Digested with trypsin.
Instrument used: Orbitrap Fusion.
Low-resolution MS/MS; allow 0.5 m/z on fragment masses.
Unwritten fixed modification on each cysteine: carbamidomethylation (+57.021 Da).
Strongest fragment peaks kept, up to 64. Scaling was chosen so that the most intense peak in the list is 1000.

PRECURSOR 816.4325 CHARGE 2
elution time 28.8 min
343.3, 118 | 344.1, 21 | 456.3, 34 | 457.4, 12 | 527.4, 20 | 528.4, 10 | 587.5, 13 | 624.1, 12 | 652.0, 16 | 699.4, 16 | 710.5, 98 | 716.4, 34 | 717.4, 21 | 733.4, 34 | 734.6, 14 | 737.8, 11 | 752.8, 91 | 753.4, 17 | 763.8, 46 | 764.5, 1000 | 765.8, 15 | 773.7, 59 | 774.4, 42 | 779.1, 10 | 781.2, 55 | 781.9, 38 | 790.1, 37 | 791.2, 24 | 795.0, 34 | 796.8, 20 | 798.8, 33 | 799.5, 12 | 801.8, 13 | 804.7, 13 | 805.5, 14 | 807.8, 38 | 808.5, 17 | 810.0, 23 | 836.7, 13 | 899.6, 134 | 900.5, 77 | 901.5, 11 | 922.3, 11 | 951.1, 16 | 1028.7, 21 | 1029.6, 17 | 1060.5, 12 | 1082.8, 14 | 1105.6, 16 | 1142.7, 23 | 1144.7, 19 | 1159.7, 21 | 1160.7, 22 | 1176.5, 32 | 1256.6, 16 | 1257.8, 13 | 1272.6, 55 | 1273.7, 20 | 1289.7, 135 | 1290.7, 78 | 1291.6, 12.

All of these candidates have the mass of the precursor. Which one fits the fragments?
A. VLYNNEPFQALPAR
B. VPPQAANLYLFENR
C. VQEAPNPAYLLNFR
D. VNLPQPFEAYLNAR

A
Ion types: b and y; matched: 12 for A, 1 for B, 1 for C and 4 for D.

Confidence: 0.99
What each peak is: 343.3 y3; 456.3 y4; 457.4 y4+i; 527.4 y5; 710.5 y12^2; 716.4 b6-NH3; 733.4 b6; 734.6 b6+i; 899.6 y8; 900.5 y8+i; 1028.7 y9; 1029.6 y9+i; 1142.7 y10; 1159.7 b10-NH3; 1176.5 b10; 1272.6 b11-NH3; 1273.7 b11-NH3+i; 1289.7 b11; 1290.7 b11+i